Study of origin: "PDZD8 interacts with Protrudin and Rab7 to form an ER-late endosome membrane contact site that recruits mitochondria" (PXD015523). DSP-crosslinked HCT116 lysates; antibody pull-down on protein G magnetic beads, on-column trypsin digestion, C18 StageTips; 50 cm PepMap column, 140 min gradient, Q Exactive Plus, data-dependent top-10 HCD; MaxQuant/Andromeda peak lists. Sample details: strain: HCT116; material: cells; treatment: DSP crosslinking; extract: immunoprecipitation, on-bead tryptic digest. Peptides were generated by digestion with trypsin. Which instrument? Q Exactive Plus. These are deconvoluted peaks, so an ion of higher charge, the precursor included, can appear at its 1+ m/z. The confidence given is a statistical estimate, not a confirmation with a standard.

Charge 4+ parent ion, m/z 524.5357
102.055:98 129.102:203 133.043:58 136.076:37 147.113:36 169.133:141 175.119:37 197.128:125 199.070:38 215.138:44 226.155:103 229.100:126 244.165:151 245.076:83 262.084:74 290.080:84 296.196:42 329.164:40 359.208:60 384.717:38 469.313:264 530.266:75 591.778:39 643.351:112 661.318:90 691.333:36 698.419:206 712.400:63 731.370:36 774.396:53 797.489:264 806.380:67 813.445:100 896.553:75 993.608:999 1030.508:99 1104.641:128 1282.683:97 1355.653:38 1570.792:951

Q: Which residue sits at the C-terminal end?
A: K (lysine).

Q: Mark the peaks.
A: {"y9": 993.61, "y4": 469.31, "y7": 797.49, "y6": 698.42, "y1-H2O": 129.10, "y2": 244.17, "internal-PV-CO": 169.13, "y10-H2O": 1104.64, "internal-PV": 197.13, "y2-H2O": 226.16, "b7": 813.45, "E immonium": 102.06, "y11": 1282.68, "internal-C(cam)E": 290.08, "y8": 896.55, "internal-TC(cam)": 262.08, "b6": 712.40, "C(cam) immonium": 133.04, "internal-PVV": 296.20, "b10-NH3 2+": 591.78, "y1": 147.11}

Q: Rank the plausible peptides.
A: IKELNNTC(cam)EPVVTQPKPK (very high)

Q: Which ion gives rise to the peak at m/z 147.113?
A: The ion observed at m/z 147.113 is y1. It represents the last residue (K), charge 1+.